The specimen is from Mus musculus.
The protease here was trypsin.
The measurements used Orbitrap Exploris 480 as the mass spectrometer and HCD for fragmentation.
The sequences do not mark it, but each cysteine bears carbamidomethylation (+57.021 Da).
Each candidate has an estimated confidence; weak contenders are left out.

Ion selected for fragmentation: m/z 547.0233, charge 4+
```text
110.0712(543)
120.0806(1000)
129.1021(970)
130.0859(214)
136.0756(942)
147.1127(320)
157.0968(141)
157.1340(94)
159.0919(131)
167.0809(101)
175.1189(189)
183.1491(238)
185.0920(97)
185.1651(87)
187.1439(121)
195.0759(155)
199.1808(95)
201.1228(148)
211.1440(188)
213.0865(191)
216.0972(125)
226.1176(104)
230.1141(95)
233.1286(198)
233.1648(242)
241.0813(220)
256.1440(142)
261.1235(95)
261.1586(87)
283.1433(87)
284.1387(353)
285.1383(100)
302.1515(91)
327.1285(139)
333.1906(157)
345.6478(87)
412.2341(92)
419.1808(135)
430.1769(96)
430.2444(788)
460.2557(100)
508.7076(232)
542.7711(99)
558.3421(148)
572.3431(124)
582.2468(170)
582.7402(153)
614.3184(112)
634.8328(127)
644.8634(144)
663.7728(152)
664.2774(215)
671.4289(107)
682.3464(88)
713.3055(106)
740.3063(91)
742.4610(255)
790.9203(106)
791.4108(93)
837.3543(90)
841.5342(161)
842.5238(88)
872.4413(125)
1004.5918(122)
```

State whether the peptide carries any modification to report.
No, there is none to report.

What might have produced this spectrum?
QESPYYEHFYVALKPWK
How sure: firm, 99%

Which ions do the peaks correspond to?
110.0712 = immonium H, 120.0806 = immonium F, 129.1021 = y1-H2O, 130.0859 = y1-NH3, 136.0756 = immonium Y, 147.1127 = y1, 157.0968 = internal SP-CO, 159.0919 = immonium W, 167.0809 = internal SP-H2O, 185.0920 = internal SP, 230.1141 = a2, 233.1286 = internal PY-CO, 241.0813 = b2-NH3, 256.1440 = internal PW-CO, 261.1235 = internal PY, 284.1387 = internal PW, 327.1285 = b3-H2O, 333.1906 = y2, 412.2341 = y3-H2O, 430.2444 = y3, 508.7076 = b8-H2O²⁺, 542.7711 = prec-NH3⁴⁺, 558.3421 = y4, 582.2468 = b9-H2O²⁺, 582.7402 = b9-NH3²⁺, 614.3184 = y14³⁺, 644.8634 = y10²⁺, 663.7728 = b10-H2O²⁺, 664.2774 = b10-H2O²⁺ M+1, 671.4289 = y5, 713.3055 = b11-H2O²⁺, 742.4610 = y6, 790.9203 = y12²⁺, 837.3543 = internal PYYEHF, 841.5342 = y7, 872.4413 = y13²⁺, 1004.5918 = y8

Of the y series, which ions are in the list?
y1, y2, y3, y4, y5, y6, y7, y8, y10, y12, y13 and y14.